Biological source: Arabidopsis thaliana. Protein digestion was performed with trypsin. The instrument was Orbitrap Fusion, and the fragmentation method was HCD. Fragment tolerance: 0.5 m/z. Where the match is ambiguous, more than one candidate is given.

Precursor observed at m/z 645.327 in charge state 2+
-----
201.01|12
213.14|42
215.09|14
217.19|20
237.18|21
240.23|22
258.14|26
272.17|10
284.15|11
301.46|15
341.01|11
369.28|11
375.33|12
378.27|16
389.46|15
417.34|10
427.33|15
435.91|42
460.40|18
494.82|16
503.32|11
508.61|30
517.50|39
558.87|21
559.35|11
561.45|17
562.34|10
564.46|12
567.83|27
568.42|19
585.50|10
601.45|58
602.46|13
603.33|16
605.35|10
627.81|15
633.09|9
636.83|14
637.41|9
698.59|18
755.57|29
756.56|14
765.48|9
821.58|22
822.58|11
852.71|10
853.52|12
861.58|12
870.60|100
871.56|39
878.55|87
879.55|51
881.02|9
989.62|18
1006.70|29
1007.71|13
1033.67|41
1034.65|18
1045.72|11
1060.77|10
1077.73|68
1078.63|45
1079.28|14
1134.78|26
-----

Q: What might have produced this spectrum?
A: IVAQGGYPEAER
Estimated confidence: very high

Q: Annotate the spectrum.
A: 878.55 y8 | 1077.73 y10 | 601.45 y5 | 879.55 y8 isotope | 1078.63 y10 isotope | 213.14 b2 | 1006.70 y9 | 821.58 y7 | 989.62 y9-NH3 | 1007.71 y9 isotope | 602.46 y5 isotope | 375.33 y3 | 861.58 y8-NH3 | 822.58 y7 isotope | 284.15 b3

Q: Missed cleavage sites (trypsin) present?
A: None present.

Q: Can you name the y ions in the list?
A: y3, y5, y7, y8, y9 and y10.

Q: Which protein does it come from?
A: (thale cress) hypothetical protein (AT9943_LOCUS3775, A0A7G2E1W3), residues 573 to 584; number of other genes with the same peptide: 2.

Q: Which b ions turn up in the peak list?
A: b2 and b3.